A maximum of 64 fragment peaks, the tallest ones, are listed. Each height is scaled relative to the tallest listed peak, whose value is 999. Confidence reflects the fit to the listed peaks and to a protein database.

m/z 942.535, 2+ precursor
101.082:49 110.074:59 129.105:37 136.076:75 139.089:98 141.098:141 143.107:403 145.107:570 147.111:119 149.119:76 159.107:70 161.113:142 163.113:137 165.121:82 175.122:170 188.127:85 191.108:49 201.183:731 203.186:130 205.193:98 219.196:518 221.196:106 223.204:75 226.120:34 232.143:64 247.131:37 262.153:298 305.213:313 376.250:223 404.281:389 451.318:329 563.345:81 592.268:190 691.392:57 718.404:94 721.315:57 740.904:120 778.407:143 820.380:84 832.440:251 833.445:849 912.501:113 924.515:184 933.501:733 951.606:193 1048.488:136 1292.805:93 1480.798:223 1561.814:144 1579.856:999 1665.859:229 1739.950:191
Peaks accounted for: 175.122 y1, 262.153 y2, 305.213 cleaved tag, 404.281 b1, 592.268 y5, 721.315 y6, 740.904 y10^2+, 820.380 y7, 951.606 b3, 1048.488 y9, 1292.805 b6, 1480.798 y10
Peptide candidates:
  (itraq8)-VK(itraq8)DIVESNESR, secure, 99%
Modified residues: an iTRAQ 8-plex tag on the N-terminus and an iTRAQ 8-plex tag on K2
Molecular formula: C66[13C]14H138N22[15N]2O27
Matched intensity: 21%
Order not fixed by the main ion series: S7-E9

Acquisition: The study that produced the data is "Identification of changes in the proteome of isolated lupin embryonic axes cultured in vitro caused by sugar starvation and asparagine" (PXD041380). The study covers Lupinus albus and Lupinus mutabilis. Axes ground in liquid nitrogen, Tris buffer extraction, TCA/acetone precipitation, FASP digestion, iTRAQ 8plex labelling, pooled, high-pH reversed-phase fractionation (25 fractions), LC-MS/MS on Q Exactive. The sample: material: embryonic axes; time: 96 h in vitro culture; medium: Heller medium. The proteins were cleaved with trypsin. Spectrometer: Q Exactive.